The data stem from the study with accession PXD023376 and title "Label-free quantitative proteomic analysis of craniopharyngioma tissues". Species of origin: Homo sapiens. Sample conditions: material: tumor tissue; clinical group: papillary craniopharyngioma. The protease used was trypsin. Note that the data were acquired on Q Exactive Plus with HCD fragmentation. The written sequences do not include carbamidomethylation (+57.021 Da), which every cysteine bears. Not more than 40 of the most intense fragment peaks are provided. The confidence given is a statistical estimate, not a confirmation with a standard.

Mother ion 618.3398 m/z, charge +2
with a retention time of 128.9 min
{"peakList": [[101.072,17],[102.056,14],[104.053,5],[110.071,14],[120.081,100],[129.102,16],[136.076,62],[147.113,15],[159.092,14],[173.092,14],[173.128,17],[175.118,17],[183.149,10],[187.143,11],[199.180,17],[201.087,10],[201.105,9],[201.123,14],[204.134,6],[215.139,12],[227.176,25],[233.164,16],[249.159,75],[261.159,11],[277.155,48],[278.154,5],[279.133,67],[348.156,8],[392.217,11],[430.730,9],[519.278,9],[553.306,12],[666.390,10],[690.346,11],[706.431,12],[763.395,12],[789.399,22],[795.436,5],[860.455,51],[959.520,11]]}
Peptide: YIVPMLTVDGK (very high)
Calculated monoisotopic mass: 1234.6631 Da | Error: +1.5 ppm | Intensity explained: 39% | Protein: Aldo-keto reductase family 1 member A1 (AKR1A1, P14550) | Taxon: Homo sapiens | Measured neutral mass: 1234.665 Da
Fragment assignments:
104.053 → imm(M)
129.102 → y1-H2O+
136.076 → imm(Y)
147.113 → y1+
204.134 → y2+
249.159 → a2+
277.155 → b2+
430.730 → y8++
519.278 → y5+
763.395 → y7+
860.455 → y8+
959.520 → y9+